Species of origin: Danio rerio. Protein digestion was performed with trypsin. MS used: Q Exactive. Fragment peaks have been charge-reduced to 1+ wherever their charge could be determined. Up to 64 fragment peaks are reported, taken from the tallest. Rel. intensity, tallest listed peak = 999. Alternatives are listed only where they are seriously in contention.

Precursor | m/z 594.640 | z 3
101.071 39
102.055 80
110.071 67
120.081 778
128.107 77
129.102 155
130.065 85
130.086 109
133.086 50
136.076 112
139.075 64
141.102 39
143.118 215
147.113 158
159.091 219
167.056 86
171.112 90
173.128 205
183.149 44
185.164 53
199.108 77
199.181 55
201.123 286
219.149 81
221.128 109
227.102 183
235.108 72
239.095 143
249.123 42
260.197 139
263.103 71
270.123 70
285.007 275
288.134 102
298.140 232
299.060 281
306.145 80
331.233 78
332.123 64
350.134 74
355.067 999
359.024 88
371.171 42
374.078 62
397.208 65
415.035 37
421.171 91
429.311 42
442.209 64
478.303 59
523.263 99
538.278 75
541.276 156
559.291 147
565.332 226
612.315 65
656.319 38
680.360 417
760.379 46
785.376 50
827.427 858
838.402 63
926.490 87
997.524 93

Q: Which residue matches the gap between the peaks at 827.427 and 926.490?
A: With a residue mass of 99.068, valine (V) matches the gap of 99.063.

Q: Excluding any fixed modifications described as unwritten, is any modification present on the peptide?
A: None.

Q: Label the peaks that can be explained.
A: 827.427 y7, 120.081 imm F, 680.360 y6, 201.123 b2, 298.140 APE internal, 565.332 y5, 159.091 imm W, 143.118 AV-CO internal, 173.128 a2, 227.102 PE internal, 147.113 y1, 541.276 b5-H2O, 129.102 y1-H2O, 559.291 b5, 260.197 y2, 130.086 y1-NH3, 288.134 TW internal, 997.524 y9, 421.171 DSFA internal, 171.112 AV internal, 926.490 y8, 306.145 SFA internal, 102.055 imm E, 331.233 y3, 199.108 PE-CO internal, 350.134 FDS internal, 235.108 SF internal, 263.103 FD internal, 270.123 TW-H2O internal, 612.315 y11^2+, 397.208 PEAV internal, 332.123 FDS-H2O internal, 838.402 b8-H2O, 478.303 y4, 785.376 b7

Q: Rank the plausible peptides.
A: VTWTAPEAVFDSFALK
Confidence in the match: firm

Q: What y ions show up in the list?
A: y1, y2, y3, y4, y5, y6, y7, y8, y9 and y11.

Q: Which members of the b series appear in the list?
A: b2, b5 and b7.

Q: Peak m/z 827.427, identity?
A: For m/z 827.427, the assignment is y7: the last 7 residues (FDSFALK), charge 1+.

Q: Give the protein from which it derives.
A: Tenascin isoform X1 (tncb, A0AC58JH92), residues 1248 to 1263.